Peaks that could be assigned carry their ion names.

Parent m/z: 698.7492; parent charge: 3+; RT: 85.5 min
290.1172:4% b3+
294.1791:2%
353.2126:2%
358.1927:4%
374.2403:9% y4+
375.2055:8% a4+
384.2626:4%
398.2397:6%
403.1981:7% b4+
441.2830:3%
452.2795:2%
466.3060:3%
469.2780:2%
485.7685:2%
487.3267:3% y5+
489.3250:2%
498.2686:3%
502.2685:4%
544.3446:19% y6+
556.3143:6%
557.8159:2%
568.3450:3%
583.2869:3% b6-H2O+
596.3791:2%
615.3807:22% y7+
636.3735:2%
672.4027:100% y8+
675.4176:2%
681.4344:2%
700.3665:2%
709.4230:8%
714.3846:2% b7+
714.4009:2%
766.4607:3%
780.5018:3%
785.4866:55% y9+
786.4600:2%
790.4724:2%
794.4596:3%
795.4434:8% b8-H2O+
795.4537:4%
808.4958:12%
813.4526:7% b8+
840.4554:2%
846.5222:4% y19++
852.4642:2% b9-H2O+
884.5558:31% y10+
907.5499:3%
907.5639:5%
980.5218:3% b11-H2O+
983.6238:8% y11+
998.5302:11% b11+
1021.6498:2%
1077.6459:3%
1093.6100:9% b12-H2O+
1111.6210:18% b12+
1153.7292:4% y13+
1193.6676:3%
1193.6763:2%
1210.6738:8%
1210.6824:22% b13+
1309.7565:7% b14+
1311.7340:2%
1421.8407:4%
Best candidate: MGTIPTLVGAGLVVIGAGLGLGK
Match confidence: secure
Next best: n/a
Modified residues: none
Error: -1.2 ppm
Explained intensity: 73%
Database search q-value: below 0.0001
Protein: ATP synthase subunit c (atpE, A0A1B2TZ51)
Position in protein: 1-23

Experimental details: Taxonomy: Flavobacterium johnsoniae. The sample: medium: CYE medium. Digest: trypsin. MS/MS acquired on timsTOF Pro.